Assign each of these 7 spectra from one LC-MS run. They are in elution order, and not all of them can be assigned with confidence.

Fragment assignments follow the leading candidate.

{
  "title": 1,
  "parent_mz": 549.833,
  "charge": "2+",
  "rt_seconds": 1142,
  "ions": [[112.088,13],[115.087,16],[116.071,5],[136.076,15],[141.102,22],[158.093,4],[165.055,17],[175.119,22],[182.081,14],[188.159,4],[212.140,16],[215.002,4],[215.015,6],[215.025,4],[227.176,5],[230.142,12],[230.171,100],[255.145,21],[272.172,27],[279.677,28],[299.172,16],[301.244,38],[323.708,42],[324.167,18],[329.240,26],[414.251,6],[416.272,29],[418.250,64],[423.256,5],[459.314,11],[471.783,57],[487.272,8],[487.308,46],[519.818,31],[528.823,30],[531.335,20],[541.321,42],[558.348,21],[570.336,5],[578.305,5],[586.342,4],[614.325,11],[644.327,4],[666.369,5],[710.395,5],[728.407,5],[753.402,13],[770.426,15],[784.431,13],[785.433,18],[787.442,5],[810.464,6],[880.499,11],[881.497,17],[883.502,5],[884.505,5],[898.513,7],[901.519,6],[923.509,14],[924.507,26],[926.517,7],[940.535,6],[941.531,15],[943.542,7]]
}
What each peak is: 175.12 is y1 +R, 272.17 is y2 +P, 770.43 is y7, 329.24 is b1 +(+229.16)-V, 416.27 is b2 +S, 487.31 is b3 +A, 414.25 is b6^2+ +PSR, 158.09 is y1-NH3, 255.15 is y2-NH3, 666.37 is y6-NH3, 753.40 is y7-NH3, 810.46 is b6-NH3, 301.24 is a1, 459.31 is a3, 541.32 is p-NH3^2+, 112.09 is immonium R-NH3, 230.17 is intact tag
Candidate: (+229.16)-VSAPSRPR - 98%
Mods: a TMT 6/10/11-plex tag on the N-terminus
Taxon: Mus musculus
Precursor neutral mass: 1097.651 Da

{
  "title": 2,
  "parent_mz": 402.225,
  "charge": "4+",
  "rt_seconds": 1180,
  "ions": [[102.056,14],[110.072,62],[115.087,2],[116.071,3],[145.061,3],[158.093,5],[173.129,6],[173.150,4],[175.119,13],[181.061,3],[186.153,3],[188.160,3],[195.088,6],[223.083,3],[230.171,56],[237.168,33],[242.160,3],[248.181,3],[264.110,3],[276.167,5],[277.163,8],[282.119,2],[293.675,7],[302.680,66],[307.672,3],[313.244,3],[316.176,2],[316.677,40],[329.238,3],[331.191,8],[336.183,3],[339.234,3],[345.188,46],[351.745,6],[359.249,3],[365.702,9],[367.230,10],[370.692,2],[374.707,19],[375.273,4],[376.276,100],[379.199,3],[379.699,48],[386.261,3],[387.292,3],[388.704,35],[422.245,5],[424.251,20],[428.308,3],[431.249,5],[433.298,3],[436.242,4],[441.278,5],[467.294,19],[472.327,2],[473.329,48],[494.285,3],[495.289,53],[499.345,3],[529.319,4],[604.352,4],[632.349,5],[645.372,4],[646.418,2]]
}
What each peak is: 376.28 is y1 +K(+229.16), 473.33 is y2 +P, 237.17 is y2^2+, 367.23 is b1 +(+229.16)-H, 424.25 is b2 +G, 495.29 is b3 +A, 632.35 is b4 +H, 316.68 is b4^2+, 345.19 is b5^2+ +G, 388.70 is b6^2+ +S, 359.25 is y1-NH3, 307.67 is b4-H2O^2+, 336.18 is b5-H2O^2+, 379.70 is b6-H2O^2+, 436.24 is b7-H2O^2+, 339.23 is a1, 467.29 is a3, 604.35 is a4, 145.06 is GS internal, 195.09 is HG internal, 264.11 is HGS-H2O internal, 282.12 is HGS internal, 102.06 is immonium E, 110.07 is immonium H, 230.17 is intact tag
Candidate: (+229.16)-HGAHGSLEDPK(+229.16) - 99%
Mods: a TMT 6/10/11-plex tag on the N-terminus and a TMT 6/10/11-plex tag on K11
Taxon: Mus musculus
Precursor neutral mass: 1604.871 Da

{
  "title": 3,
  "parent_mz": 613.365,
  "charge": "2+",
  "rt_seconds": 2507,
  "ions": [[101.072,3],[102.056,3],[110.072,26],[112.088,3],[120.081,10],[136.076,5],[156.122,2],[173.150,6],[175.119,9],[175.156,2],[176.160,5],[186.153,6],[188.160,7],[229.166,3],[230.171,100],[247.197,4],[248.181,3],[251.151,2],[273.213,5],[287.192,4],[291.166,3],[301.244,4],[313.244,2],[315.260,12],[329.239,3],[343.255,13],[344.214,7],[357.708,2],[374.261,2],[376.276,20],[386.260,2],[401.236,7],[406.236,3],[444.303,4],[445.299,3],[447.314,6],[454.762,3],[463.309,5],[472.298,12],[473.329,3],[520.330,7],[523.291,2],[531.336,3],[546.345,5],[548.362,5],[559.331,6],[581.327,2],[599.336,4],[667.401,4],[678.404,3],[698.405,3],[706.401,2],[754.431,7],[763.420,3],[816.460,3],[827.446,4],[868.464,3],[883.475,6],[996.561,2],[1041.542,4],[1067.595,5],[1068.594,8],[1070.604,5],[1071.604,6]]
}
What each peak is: 376.28 is y1 +K(+229.16), 463.31 is y2 +S, 520.33 is y3 +G, 667.40 is y4 +F, 754.43 is y5 +S, 883.48 is y6 +E, 343.26 is b1 +(+229.16)-I, 472.30 is b2 +E, 559.33 is b3 +S, 706.40 is b4 +F, 763.42 is b5 +G, 445.30 is y2-H2O, 315.26 is a1, 444.30 is a2, 531.34 is a3, 678.40 is a4, 102.06 is immonium E, 120.08 is immonium F, 230.17 is intact tag
Candidate: (+229.16)-IESFGSK(+229.16) - 99%
Mods: a TMT 6/10/11-plex tag on the N-terminus and a TMT 6/10/11-plex tag on K7
Taxon: Mus musculus
Precursor neutral mass: 1224.715 Da
Probable co-eluting peptide: (+229.16)-GNPTVEVDLHTAK(+229.16) (3+, m/z 613.69): 401.24 is b2, 447.31 is y2, 548.36 is y3, 599.34 is b4, 698.41 is b5, 827.45 is b6, 1041.54 is b8

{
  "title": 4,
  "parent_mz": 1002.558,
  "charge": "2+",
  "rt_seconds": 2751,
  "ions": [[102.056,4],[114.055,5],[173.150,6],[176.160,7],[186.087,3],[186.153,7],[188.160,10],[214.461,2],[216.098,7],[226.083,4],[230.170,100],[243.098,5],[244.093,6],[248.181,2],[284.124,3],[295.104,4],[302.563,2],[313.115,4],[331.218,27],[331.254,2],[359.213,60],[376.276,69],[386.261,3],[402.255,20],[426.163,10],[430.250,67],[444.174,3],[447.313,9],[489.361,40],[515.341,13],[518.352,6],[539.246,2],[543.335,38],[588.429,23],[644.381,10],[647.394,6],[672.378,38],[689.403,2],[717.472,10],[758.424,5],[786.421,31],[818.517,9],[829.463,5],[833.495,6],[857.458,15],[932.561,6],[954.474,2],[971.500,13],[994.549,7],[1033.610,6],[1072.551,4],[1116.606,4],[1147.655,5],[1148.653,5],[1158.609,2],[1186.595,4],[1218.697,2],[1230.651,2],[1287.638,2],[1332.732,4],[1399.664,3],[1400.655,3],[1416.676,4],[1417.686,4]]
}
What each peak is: 376.28 is y1 +K(+229.16), 489.36 is y2 +L, 588.43 is y3 +V, 717.47 is y4 +E, 818.52 is y5 +T, 932.56 is y6 +N, 1033.61 is y7 +T, 1147.66 is y8 +N, 1218.70 is y9 +A, 1332.73 is y10 +N, 359.21 is b1 +(+229.16)-E, 430.25 is b2 +A, 543.34 is b3 +L, 672.38 is b4 +E, 786.42 is b5 +N, 857.46 is b6 +A, 971.50 is b7 +N, 1072.55 is b8 +T, 1186.60 is b9 +N, 1287.64 is b10 +T, 1416.68 is b11 +E, 954.47 is b7-NH3, 1399.66 is b11-NH3, 331.22 is a1, 402.26 is a2, 515.34 is a3, 644.38 is a4, 758.42 is a5, 829.46 is a6, 186.09 is NA internal, 216.10 is NT internal, 226.08 is EN-H2O internal, 244.09 is EN internal, 102.06 is immonium E, 230.17 is intact tag, 1148.65 is y8 iso1, 1417.69 is b11 iso1
Candidate: (+229.16)-EALENANTNTEVLK(+229.16) - 99%
Mods: a TMT 6/10/11-plex tag on the N-terminus and a TMT 6/10/11-plex tag on K14
Taxon: Mus musculus
Precursor neutral mass: 2003.101 Da

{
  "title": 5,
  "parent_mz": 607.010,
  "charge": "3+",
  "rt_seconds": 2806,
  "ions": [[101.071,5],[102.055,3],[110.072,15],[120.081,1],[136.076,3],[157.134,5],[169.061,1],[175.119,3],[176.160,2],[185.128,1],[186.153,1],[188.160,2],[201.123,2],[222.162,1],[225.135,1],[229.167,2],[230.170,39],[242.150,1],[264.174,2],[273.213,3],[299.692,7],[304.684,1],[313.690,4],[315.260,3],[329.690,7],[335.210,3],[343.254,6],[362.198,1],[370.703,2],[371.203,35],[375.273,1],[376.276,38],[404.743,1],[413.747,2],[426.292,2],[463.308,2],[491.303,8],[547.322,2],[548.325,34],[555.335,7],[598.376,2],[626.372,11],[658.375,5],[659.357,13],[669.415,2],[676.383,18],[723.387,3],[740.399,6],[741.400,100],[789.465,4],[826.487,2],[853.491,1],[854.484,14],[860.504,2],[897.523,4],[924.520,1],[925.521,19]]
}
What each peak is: 376.28 is y1 +K(+229.16), 491.30 is y2 +D, 548.33 is y3 +G, 741.40 is b5, 854.48 is b6 +L, 925.52 is b7 +A, 723.39 is b5-H2O, 157.13 is LA-CO internal, 185.13 is LA internal, 101.07 is immonium Q, 120.08 is immonium F, 230.17 is intact tag
Candidate: (+229.16)-SQQAPLAFQAGDK(+229.16) - 65% / (+229.16)-SQQAPLAFAQGDK(+229.16) - 25%
Precursor neutral mass: 1818.008 Da

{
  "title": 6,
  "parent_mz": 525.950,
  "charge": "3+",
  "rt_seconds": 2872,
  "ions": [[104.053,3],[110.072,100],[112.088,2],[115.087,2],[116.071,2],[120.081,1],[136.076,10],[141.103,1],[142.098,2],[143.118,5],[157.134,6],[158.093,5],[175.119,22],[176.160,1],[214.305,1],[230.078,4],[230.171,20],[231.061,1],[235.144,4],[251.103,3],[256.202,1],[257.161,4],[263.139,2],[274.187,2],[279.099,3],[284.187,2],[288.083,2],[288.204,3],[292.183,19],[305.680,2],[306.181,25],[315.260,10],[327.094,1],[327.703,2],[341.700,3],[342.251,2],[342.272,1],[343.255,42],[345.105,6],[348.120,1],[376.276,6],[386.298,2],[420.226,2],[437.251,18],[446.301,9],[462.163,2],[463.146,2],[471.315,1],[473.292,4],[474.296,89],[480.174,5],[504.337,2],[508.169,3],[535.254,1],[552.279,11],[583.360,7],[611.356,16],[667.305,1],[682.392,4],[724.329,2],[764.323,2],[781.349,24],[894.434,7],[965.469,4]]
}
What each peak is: 175.12 is y1 +R, 274.19 is y2 +V, 437.25 is y3 +Y, 552.28 is y4 +D, 667.31 is y5 +D, 724.33 is y6 +G, 781.35 is y7 +G, 894.43 is y8 +I, 965.47 is y9 +A, 343.26 is b1 +(+229.16)-L, 474.30 is b2 +M, 611.36 is b3 +H, 306.18 is b3^2+, 682.39 is b4 +A, 341.70 is b4^2+, 158.09 is y1-NH3, 257.16 is y2-NH3, 420.23 is y3-NH3, 535.25 is y4-NH3, 764.32 is y7-NH3, 315.26 is a1, 446.30 is a2, 583.36 is a3, 230.08 is GGD internal, 231.06 is DD internal, 235.14 is YV-CO internal, 251.10 is DY-CO internal, 263.14 is YV internal, 279.10 is DY internal, 288.08 is GDD internal, 345.11 is GGDD internal, 104.05 is immonium M, 110.07 is immonium H, 112.09 is immonium R-NH3, 136.08 is immonium Y, 230.17 is intact tag
Candidate: (+229.16)-LMHAIGGDDYVR - 90%
Mods: a TMT 6/10/11-plex tag on the N-terminus
Taxon: Mus musculus
Precursor neutral mass: 1574.828 Da

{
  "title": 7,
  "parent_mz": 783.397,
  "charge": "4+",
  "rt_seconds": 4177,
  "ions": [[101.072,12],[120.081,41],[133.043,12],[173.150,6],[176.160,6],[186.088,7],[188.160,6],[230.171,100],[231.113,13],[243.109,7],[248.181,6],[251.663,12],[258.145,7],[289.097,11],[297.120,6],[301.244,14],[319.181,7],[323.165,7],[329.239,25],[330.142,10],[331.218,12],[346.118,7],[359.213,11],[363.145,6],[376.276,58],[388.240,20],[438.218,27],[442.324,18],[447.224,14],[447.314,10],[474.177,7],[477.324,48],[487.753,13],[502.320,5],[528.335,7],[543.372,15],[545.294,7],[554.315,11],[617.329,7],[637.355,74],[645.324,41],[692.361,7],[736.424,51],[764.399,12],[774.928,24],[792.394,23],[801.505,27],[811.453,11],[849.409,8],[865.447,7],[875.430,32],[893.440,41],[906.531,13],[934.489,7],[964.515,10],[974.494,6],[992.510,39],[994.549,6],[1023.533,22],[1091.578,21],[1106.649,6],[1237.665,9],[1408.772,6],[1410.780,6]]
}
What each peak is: 376.28 is y1 +K(+229.16), 477.32 is y2 +T, 637.36 is y3 +C(+57.02), 319.18 is y3^2+, 736.42 is y4 +V, 906.53 is y6 +GI, 1106.65 is y8 +LS, 331.22 is b1 +(+229.16)-T, 388.24 is b2 +G, 645.32 is b4 +PC(+57.02), 792.39 is b5 +F, 893.44 is b6 +T, 992.51 is b7 +V, 1091.58 is b8 +V, 875.43 is b6-H2O, 974.49 is b7-H2O, 617.33 is a4, 764.40 is a5, 865.45 is a6, 964.52 is a7, 186.09 is QG internal, 243.11 is NQ internal, 258.15 is LSG internal, 289.10 is C(+57.02)Q internal, 330.14 is SNQ internal, 346.12 is C(+57.02)QG internal, 474.18 is C(+57.02)QGQ internal, 101.07 is immonium Q, 120.08 is immonium F, 133.04 is immonium C(cam), 230.17 is intact tag
Candidate: (+229.16)-TGPC(+57.02)FTVVSNQMC(+57.02)QGQLSGIVC(+57.02)TK(+229.16) - 99%
Mods: a TMT 6/10/11-plex tag on the N-terminus, carbamidomethylation on C4, carbamidomethylation on C13, carbamidomethylation on C22 and a TMT 6/10/11-plex tag on K24
Taxon: Mus musculus
Precursor neutral mass: 3129.559 Da

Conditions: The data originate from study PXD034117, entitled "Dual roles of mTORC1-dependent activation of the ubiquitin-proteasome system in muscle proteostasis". The material is from Mus musculus. Sample details: material: skeletal muscle. Digestion: trypsin. Acquired on Q Exactive HF.